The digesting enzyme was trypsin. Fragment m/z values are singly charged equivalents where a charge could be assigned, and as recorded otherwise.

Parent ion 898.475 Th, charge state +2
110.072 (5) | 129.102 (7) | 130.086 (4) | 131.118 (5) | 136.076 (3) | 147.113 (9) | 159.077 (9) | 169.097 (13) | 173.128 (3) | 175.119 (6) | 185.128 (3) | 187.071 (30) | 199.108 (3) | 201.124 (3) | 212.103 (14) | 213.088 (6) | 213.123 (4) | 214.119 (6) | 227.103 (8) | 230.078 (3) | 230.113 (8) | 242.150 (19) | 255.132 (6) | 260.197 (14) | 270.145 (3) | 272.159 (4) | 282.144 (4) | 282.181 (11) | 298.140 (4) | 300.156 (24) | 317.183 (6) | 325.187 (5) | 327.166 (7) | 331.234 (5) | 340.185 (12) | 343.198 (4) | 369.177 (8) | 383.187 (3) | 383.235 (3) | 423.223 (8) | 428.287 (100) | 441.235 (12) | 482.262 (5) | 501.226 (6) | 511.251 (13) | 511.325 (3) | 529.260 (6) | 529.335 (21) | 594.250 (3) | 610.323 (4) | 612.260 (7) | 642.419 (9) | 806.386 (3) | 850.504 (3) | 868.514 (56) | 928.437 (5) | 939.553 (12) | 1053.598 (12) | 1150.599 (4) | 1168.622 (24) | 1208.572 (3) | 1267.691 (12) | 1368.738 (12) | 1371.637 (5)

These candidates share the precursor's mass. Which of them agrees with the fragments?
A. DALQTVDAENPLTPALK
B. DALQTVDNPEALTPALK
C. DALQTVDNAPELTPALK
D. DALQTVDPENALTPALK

The answer is C.

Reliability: confident
Identified fragments: 428.287 is y4+ | 868.514 is y8+ | 187.071 is b2+ | 1168.622 is y11+ | 300.156 is b3+ | 529.335 is y5+ | 242.150 is internal LQ | 212.103 is internal QT-H2O | 260.197 is y2+ | 169.097 is internal AP | 511.251 is b5-H2O+ | 939.553 is y9+ | 1053.598 is y10+ | 1267.691 is y12+ | 340.185 is internal PEL | 1368.738 is y13+ | 441.235 is internal PELT | 282.181 is internal PAL | 159.077 is a2+ | 642.419 is y6+ | 147.113 is y1+ | 230.113 is internal QT | 227.103 is internal PE | 129.102 is y1-H2O+ | 529.260 is b5+ | 325.187 is internal LQT-H2O | 928.437 is b9+ | 331.234 is y3+ | 130.086 is y1-NH3+ | 282.144 is b3-H2O+ | 298.140 is internal APE | 272.159 is a3+ | 343.198 is internal LQT | 610.323 is b6-H2O+ | 185.128 is internal AL | 850.504 is y8-H2O+ | 270.145 is internal TPA | 201.124 is internal TV | 173.128 is internal TV-CO | 511.325 is y5-H2O+ | 199.108 is internal TP | 230.078 is internal DN